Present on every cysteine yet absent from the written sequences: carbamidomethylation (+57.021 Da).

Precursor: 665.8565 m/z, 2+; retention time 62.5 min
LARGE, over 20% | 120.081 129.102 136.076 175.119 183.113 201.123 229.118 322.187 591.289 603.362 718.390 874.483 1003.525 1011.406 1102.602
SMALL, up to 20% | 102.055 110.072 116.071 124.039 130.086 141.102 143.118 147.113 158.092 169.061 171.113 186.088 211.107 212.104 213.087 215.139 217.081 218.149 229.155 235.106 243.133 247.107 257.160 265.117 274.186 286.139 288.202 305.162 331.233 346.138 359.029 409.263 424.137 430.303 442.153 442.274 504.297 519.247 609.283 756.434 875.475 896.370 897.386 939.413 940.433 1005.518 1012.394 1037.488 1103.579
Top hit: EVVEGVDVMVVR
Match confidence: confident
Elemental formula: C57H99N15O19S
Precursor error: +1.7 ppm
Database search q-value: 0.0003
Protein: Isopropylmalate dehydrogenase-like domain-containing protein (PTTT1_LOCUS8286, A0A8J9S3R3)
Location: 167-178
Organism: Phaeodactylum tricornutum
Observed mass: 1329.698 Da
Residues the ladder does not order: E1-V2, G5-V6, M9-V10
Assignments:
y1+: 175.119
y2+: 274.186
y4+: 504.297
y5+: 603.362
y6+: 718.390
y8+: 874.483
y9+: 1003.525
y10+: 1102.602
b2+: 229.118
y1-NH3+: 158.092
y2-NH3+: 257.160
b2-H2O+: 211.107
a1+: 102.055
a2+: 201.123
int. VEG: 286.139

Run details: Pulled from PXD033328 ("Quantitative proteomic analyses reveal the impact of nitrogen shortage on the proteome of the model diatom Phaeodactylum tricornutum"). The sample analysed here came from Phaeodactylum tricornutum. Sample conditions: strain: Pt1 CCMP2561; material: cells; time: 7 days. The proteins underwent trypsin digestion. Mass spectrometer: Q Exactive HF. Fragmentation method: HCD.